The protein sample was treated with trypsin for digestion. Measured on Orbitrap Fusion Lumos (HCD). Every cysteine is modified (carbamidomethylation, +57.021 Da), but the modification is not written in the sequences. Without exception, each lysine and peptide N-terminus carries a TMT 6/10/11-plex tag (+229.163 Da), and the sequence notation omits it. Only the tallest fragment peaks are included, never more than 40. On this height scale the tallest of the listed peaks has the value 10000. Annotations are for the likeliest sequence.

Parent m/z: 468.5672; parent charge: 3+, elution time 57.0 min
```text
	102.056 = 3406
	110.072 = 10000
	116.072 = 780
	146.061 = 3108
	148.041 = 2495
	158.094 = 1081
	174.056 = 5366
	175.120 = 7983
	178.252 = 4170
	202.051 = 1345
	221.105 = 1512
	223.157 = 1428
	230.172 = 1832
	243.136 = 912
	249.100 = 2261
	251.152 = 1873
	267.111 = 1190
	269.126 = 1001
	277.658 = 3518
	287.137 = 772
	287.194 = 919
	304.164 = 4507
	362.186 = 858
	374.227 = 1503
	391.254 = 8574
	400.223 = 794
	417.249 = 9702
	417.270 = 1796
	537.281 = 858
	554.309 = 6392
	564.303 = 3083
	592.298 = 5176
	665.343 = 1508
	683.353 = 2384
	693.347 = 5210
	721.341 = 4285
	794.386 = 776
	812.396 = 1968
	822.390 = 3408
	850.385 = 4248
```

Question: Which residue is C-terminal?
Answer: Arginine (R).

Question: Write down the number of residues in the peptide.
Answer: A total of 9 residues.

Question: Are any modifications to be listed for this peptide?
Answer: Yes. On the peptide: dioxidation on W3.

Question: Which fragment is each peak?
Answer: 175.120 is y1, 304.164 is y2, 417.249 is y3, 554.309 is y4, 277.658 is y4++, 683.353 is y5, 812.396 is y6, 287.194 is b1, 374.227 is b2, 592.298 is b3, 721.341 is b4, 850.385 is b5, 158.094 is y1-NH3, 287.137 is y2-NH3, 400.223 is y3-NH3, 537.281 is y4-NH3, 665.343 is y5-H2O, 794.386 is y6-H2O, 564.303 is a3, 693.347 is a4, 822.390 is a5, 223.157 is internal-HL-CO, 243.136 is internal-LE, 249.100 is internal-EH-H2O, 251.152 is internal-HL, 267.111 is internal-EH, 102.056 is immonium E, 110.072 is immonium H, 230.172 is whole tag

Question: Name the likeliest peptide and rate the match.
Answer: GSW(diox)EEHLER (90%)